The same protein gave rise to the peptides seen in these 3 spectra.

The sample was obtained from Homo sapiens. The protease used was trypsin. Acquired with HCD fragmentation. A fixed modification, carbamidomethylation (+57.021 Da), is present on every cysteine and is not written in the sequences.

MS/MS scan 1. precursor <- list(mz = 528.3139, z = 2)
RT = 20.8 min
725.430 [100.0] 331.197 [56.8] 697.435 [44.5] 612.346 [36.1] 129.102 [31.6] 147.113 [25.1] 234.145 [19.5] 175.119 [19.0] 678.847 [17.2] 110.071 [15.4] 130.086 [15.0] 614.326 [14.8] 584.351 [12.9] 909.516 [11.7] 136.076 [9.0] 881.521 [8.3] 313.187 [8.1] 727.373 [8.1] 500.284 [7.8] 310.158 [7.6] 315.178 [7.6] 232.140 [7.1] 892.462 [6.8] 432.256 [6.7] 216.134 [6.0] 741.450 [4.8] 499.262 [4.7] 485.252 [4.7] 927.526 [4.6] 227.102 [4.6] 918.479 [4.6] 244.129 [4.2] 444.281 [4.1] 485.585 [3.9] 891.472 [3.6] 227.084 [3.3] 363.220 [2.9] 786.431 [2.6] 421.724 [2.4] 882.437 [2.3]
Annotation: 129.102 y_1-H2O; 130.086 y_1-NH3; 147.113 y_1; 216.134 y_2-H2O; 234.145 y_2; 313.187 y_3-H2O; 315.178 b_3; 331.197 y_3; 363.220 b_7^2; 444.281 y_4; 499.262 b_5; 584.351 a_6; 612.346 b_6; 697.435 a_7; 725.430 b_7; 741.450 y_7; 881.521 a_9; 909.516 b_9
Potential peptides:
1. SARPSILPSK	almost certain, 99%

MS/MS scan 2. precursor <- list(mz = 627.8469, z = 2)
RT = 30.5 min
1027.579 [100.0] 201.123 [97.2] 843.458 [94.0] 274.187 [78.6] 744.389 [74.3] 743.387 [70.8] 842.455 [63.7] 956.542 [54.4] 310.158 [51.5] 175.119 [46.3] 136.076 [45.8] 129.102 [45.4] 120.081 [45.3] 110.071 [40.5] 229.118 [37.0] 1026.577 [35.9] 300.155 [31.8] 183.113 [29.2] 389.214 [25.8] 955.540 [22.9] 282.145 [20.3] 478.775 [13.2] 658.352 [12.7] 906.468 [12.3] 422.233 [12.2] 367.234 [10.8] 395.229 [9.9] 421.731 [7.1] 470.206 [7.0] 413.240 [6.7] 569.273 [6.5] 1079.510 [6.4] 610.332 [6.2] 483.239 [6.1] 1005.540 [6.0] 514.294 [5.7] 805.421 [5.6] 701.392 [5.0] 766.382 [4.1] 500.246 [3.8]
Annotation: 175.119 y_1; 201.123 a_2; 229.118 b_2; 274.187 y_2; 282.145 b_3-H2O; 300.155 b_3; 389.214 y_3; 395.229 b_4-H2O; 413.240 b_4; 421.731 y_5^2; 470.206 K[Biotin]D internal; 569.273 VK[Biotin]D internal; 743.387 y_4; 842.455 y_5; 955.540 y_6; 1026.577 y_7
Potential peptides:
1. EVALVK[Biotin]DVR	highly likely, 90%

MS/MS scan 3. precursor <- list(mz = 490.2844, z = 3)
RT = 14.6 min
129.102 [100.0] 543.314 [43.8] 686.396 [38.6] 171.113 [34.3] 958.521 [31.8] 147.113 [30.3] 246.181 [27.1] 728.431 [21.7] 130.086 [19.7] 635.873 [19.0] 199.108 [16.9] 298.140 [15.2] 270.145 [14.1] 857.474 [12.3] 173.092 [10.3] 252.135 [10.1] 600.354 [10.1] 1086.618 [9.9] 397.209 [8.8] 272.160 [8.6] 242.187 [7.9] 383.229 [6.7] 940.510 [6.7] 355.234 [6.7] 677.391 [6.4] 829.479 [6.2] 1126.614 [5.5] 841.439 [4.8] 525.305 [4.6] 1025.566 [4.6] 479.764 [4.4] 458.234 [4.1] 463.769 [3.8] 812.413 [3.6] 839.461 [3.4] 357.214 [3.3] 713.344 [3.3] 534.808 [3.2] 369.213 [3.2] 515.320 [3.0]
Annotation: 129.102 y_1-H2O; 130.086 y_1-NH3; 147.113 y_1; 171.113 a_2; 173.092 TA internal; 199.108 b_2; 242.187 IK internal; 246.181 y_2; 252.135 b_3-H2O; 270.145 b_3; 272.160 y_5^2; 298.140 PAE internal; 355.234 a_4; 357.214 y_3-H2O; 383.229 b_4; 397.209 PAEV internal; 463.769 b_9^2; 479.764 y_9^2; 525.305 y_5-H2O; 534.808 y_10-H2O^2; 543.314 y_5; 600.354 y_11^2; 635.873 y_12^2; 677.391 y_13-H2O^2; 686.396 y_13^2; 728.431 y_7; 839.461 y_8-H2O; 857.474 y_8; 940.510 y_9-H2O; 958.521 y_9; 1086.618 y_10
Potential peptides:
1. PTAIKTEGKPAEVK	almost certain, 99%

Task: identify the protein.
Microtubule-associated protein 4 (MAP4, P27816).

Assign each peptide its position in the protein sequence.
EVALVKDVR (313-321), SARPSILPSK (760-769), PTAIKTEGKPAEVK (834-847).

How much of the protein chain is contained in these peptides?
Of 1152 residues, they cover 33 (3%).